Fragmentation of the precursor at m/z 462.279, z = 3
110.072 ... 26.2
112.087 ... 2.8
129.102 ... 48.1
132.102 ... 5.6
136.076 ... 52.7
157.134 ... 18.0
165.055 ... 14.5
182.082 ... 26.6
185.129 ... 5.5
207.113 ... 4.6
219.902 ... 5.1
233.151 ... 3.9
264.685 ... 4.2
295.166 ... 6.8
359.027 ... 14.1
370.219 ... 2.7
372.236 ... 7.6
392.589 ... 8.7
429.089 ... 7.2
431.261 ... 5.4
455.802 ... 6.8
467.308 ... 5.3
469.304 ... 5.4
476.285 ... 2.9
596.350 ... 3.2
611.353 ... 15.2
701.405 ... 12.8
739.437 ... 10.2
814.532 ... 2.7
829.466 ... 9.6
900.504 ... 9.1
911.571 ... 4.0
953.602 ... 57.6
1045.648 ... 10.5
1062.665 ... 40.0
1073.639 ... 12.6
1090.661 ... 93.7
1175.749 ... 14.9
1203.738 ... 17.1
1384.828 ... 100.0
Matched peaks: 1090.661 [b9], 953.602 [b8], 136.076 [imm(Y)], 1062.665 [a9], 182.082 [y1], 110.072 [imm(H)], 157.134 [int(LA-CO)], 1203.738 [b10], 1175.749 [a10], 701.405 [y5], 1073.639 [b9-NH3], 829.466 [y6], 900.504 [y7], 372.236 [b3], 295.166 [y2], 185.129 [int(LA)], 467.308 [b4-H2O], 112.087 [imm(R-NH3)]
Top candidate: RSKLAQIRHIY
Conf.: 0.99
Modifications: none; Chemical formula: C62H105N21O15; Species: Homo sapiens; Observed mass: 1383.815 Da; Order taken from the database: R1-K3, I7-R8

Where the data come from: The sample was sourced from Homo sapiens. Sample conditions: extract: MHC class I immunoprecipitated peptides. Was there a digestion step? No, the peptides were measured without protease treatment. The measurements were made on orbitrap.